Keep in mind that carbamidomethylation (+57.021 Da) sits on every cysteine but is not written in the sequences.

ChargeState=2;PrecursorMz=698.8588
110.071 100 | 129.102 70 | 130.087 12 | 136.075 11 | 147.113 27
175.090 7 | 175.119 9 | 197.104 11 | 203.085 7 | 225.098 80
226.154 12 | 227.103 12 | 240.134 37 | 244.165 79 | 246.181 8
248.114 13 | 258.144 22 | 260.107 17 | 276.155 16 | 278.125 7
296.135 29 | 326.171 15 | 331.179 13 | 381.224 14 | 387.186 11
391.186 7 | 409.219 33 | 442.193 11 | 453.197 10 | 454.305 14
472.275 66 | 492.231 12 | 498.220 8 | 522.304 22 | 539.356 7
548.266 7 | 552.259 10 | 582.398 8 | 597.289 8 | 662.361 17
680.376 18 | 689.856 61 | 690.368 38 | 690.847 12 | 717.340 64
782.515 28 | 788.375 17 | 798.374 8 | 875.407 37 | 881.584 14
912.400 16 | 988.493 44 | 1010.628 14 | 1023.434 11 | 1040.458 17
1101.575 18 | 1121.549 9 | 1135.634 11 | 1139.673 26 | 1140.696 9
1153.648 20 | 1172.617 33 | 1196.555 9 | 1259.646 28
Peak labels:
- y1 +K, 147.113
- y2 +E, 276.155
- y3 +D, 391.186
- y4 +T, 492.231
- y6 +PQ, 717.340
- y7 +A, 788.375
- y8 +S, 875.407
- y9 +L, 988.493
- y10 +I, 1101.575
- y11 +A, 1172.617
- y12 +S, 1259.646
- b2 +HS, 225.098
- b3 +A, 296.135
- b4 +I, 409.219
- b5 +L, 522.304
- b7 +SA, 680.376
- b11, 1121.549
- y1-H2O, 129.102
- y1-NH3, 130.087
- y2-H2O, 258.144
- b3-H2O, 278.125
- b7-H2O, 662.361
- a2, 197.104
- a4, 381.224
- prec-H2O²⁺, 689.856
- int PQTD, 442.193
- immonium H, 110.071
Ranking:
1. HSAILSAPQTDEK | 99%
PTMs: none; Chemical formula: C59H97N17O22; Monoisotopic mass: 1395.6994 Da; Mass error: +2.6 ppm; Bonds covered: 11 of 12; Residues the ladder does not order: P8-Q9
Likely co-fragmented peptide: EKEEVSLKPIPK/2 at m/z 698.91, with y2 244.165, b3 387.186, y4 454.305, y5 582.398, y7 782.515, y8 881.584, y9 1010.628, y10 1139.673, b10 1153.648

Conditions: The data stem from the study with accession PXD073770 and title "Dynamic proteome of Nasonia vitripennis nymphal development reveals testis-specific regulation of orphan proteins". The sample originates from Nasonia vitripennis. Digestion enzyme: trypsin. MS used: Q Exactive HF.